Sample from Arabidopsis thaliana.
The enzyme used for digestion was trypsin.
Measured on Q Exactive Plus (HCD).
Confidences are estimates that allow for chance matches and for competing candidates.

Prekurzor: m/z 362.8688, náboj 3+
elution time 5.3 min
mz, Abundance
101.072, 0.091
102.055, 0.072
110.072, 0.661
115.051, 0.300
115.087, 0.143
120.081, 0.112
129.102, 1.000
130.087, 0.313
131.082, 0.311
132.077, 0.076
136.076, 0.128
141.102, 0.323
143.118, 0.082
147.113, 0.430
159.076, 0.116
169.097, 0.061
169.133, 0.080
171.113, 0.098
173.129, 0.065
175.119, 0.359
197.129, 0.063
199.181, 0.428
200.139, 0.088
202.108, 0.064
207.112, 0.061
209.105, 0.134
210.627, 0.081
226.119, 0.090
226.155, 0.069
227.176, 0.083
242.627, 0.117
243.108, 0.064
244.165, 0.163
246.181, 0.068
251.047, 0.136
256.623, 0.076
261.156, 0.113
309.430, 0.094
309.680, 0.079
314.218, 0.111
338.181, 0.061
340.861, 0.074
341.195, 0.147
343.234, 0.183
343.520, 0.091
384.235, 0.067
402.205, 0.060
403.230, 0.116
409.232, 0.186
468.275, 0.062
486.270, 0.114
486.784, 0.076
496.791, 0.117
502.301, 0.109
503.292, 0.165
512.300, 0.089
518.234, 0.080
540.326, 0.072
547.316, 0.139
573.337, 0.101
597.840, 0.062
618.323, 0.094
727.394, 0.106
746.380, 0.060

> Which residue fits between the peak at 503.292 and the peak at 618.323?
Subtraction gives 115.031, which matches the residue mass of aspartate (D) (115.027).

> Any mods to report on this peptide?
Yes. Modification list: a diglycine remnant of ubiquitin on K6.

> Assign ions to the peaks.
147.11  y1
261.16  y2
131.08  y2++
503.29  y3
618.32  y4
746.38  y5
227.18  b2
129.10  y1-H2O
130.09  y1-NH3
486.27  y3-NH3
199.18  a2
101.07  imm Q

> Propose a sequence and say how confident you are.
LINQDK(+114.04)NK
Chance of being right: 0.99

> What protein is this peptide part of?
Large ribosomal subunit protein uL18z (RPL5A, Q8LBI1), residues 36 to 43 (other genes whose proteins hold it: 5).